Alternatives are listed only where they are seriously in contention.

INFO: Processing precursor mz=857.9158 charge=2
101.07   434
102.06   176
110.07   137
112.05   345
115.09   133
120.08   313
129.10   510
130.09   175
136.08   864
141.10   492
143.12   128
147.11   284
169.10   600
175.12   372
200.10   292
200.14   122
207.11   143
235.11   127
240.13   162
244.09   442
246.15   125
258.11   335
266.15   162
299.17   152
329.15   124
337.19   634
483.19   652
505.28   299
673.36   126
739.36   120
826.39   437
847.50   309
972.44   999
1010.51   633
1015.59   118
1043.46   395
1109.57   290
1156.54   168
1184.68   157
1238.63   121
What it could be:
#1 GDAYAQVAISTNDVYK | good, 90%
Elemental formula: C75H115N19O27
Calculated mass: 1713.8210 Da
Cleavages seen: 6 of 15
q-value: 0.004
Organism: Chlorella vulgaris
Order taken from the database: G1-A3, Y4-Q6, A8-I9, T11-Y15
Ion assignments:
136.08	immonium Y
1010.51	y_9
129.10	y_1-H2O
244.09	b_3
826.39	y_7
101.07	immonium Q
1109.57	y_10
147.11	y_1
130.09	y_1-NH3
739.36	y_6

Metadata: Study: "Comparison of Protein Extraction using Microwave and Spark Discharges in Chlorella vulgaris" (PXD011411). The sample was obtained from Chlorella vulgaris. Sample conditions: material: whole cells; treatment: spark discharge; extract: pellet; time: directly processed. Digestion protease: trypsin. These are HCD spectra acquired on Q Exactive.